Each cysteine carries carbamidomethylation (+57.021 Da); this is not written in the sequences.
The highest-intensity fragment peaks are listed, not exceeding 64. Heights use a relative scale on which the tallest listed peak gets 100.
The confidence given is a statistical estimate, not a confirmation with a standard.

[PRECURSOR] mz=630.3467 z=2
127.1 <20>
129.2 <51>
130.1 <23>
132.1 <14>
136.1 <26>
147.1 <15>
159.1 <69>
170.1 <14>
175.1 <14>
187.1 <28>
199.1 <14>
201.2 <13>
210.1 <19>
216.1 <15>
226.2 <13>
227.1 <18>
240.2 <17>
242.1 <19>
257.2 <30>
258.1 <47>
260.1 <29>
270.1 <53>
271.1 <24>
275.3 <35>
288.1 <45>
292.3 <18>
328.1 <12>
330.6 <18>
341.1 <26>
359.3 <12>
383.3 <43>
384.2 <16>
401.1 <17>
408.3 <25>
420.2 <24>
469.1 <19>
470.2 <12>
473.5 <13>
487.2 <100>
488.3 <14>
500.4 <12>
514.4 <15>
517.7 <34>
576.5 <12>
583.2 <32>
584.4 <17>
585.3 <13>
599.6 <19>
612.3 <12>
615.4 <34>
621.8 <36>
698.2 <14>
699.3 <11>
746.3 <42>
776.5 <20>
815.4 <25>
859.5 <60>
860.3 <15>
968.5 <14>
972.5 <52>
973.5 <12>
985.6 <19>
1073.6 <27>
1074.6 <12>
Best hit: WTILMKPDQK
Estimated confidence: 99%
Modified residues: none; Theoretical neutral mass: 1258.6744 Da; Bond coverage: 8 of 9; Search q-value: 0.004; Termini: one end was not made by the enzyme; Residues the ladder does not order: P7-D8
Fragment matches: {"y1": 147.1, "y2": 275.3, "y4": 487.2, "y5": 615.4, "y6": 746.3, "y7": 859.5, "y8": 972.5, "y9": 1073.6, "b2": 288.1, "b3": 401.1, "b4": 514.4, "b8": 985.6, "y2-H2O": 257.2, "y2-NH3": 258.1, "b2-H2O": 270.1, "b3-H2O": 383.3, "b8-NH3": 968.5, "a2": 260.1, "b3-H2O M+1": 384.2, "y4 M+1": 488.3, "y7 M+1": 860.3, "y8 M+1": 973.5, "y9 M+1": 1074.6}

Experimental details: Organism of origin: Sus scrofa domesticus. Extracellular vesicles isolated by differential ultracentrifugation and 0.22 µm filtration; lysed in 8 M urea, trypsin digested; nano-LC C18 75 min gradient on UltiMate 3000 coupled to Orbitrap Fusion Lumos, positive mode, data-dependent acquisition. Sample details: strain: Duroc; material: seminal plasma extracellular vesicles; method: nano-LC C18, Orbitrap Fusion Lumos, positive mode, data-dependent acquisition. The digestion used trypsin. MS2 fragmentation method: HCD. Fragment tolerance: 0.5 m/z.